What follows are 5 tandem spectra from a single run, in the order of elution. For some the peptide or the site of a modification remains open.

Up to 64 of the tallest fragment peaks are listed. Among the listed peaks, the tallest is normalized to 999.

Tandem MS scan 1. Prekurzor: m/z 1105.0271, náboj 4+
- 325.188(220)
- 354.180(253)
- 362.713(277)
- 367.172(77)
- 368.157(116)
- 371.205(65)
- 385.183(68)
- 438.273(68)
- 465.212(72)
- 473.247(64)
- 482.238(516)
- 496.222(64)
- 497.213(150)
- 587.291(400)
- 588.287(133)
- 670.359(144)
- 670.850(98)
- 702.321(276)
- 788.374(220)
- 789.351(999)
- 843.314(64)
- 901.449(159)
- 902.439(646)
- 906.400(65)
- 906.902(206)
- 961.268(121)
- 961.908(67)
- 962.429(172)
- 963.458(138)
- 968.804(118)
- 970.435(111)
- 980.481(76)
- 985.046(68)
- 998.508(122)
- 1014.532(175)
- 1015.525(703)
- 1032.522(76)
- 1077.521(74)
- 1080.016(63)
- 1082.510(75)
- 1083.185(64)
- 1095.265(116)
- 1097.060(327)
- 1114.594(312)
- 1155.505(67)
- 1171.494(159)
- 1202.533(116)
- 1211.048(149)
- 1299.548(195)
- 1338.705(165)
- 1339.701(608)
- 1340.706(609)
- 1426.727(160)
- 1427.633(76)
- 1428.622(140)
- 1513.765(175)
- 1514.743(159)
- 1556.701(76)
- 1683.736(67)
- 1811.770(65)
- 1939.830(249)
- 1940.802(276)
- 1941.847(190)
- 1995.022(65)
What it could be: no reliable match

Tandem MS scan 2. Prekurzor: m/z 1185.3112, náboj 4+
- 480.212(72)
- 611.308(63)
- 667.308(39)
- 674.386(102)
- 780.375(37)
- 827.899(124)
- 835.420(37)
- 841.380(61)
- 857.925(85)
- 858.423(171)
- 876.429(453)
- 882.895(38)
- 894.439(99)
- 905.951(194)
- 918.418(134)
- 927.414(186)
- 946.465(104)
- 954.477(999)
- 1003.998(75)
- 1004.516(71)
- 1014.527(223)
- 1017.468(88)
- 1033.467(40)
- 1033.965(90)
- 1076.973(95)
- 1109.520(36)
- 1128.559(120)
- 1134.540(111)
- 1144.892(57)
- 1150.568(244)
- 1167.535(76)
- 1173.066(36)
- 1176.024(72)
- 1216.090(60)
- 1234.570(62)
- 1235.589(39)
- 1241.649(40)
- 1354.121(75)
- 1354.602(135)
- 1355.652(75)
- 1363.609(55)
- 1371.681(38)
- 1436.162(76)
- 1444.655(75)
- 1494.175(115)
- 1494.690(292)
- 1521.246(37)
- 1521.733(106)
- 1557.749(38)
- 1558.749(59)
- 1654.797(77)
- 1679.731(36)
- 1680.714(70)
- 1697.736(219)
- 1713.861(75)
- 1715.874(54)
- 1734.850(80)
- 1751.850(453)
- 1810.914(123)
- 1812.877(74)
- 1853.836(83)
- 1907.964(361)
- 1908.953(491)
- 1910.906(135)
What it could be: unidentified

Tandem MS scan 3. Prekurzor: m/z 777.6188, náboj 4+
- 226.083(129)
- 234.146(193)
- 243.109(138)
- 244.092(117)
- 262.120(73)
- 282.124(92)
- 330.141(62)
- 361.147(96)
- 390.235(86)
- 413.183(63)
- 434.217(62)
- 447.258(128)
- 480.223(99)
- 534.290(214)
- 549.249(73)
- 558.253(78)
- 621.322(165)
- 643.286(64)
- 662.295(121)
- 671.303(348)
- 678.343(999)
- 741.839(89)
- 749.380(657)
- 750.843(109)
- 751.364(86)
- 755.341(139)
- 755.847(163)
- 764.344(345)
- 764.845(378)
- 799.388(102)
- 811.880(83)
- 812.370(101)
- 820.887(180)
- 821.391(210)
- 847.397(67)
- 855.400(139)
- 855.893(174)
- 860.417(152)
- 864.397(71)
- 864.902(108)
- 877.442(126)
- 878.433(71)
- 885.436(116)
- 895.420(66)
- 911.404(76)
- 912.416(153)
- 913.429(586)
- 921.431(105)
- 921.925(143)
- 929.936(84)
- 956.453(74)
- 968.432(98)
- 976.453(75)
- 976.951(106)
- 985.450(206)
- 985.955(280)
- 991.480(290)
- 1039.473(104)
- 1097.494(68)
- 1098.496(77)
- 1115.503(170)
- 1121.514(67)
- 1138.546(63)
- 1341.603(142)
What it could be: unknown

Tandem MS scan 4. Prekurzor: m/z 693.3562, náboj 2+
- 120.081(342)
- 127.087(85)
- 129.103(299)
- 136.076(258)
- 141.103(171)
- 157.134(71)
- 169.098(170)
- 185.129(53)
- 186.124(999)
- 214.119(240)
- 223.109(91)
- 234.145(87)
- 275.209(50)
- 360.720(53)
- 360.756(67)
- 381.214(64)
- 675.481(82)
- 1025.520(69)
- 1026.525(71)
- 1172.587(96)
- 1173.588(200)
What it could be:
#1 NVFDTDLSLFSK, probability 0.90
PTMs: none
Residues the ladder does not order: N1-V2, D4-L9, S11-K12
Peak identities:
Imm-F	120.081
y1-H2O	129.103
a2	186.124
b2	214.119
y2	234.145
y3	381.214
y9	1025.520
y9 M+1	1026.525
y10	1172.587

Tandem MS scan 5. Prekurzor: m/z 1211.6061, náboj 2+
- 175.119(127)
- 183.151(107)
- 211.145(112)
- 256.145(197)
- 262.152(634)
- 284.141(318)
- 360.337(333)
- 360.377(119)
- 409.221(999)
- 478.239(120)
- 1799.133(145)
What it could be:
#1 M[+15.9949]STSSVPSLTYFQGRGLGQFSR, probability 0.35
#2 none of these, probability 0.65
Peak identities:
y1	175.119
y2	262.152
y3	409.221

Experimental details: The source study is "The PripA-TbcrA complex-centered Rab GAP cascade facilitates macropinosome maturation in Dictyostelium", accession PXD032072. In terms of species, the sample is from Dictyostelium discoideum. The study identifies the PripA-TbcrA complex acting as a Rab GAP cascade during macropinosome maturation in Dictyostelium. Proteins bound to PripA-GFP were pulled down with anti-GFP beads, separated by SDS-PAGE, and each lane was cut into three slices for LC-MS/MS. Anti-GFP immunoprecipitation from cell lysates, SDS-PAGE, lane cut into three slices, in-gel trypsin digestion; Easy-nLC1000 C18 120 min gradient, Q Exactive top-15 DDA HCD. Proteins were cut into peptides with trypsin. Instrument: Q Exactive; fragmentation: HCD.